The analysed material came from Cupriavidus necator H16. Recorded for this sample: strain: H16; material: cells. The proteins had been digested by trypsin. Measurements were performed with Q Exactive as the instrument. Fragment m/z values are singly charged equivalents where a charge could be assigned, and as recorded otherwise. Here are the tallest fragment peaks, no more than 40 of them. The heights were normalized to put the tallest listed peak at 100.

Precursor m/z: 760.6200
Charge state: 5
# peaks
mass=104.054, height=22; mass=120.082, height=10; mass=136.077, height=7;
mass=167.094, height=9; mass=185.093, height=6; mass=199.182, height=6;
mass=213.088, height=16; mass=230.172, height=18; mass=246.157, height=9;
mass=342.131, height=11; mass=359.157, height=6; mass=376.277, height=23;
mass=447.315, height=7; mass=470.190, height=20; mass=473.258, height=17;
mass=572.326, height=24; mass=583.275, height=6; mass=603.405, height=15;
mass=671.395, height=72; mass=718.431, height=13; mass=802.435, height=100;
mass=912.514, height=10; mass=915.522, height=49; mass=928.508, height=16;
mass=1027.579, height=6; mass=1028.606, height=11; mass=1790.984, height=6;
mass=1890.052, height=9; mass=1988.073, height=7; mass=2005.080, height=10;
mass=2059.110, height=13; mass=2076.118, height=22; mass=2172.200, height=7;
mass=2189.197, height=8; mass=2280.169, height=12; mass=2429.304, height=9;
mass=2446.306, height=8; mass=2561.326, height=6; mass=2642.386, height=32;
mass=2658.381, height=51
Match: (tmt)-GADVVMILLP(ox)DEQIADVYK(tmt)NEVH(cam)DNIK(tmt) (low)
Peaks accounted for:
802.44: b6
671.40: b5
2658.38: y18
915.52: b7
572.33: b4
376.28: y1
104.05: Imm-M
230.17: tag ion
473.26: b3
603.41: y3
718.43: y4
1028.61: b8
912.51: y5
136.08: Imm-Y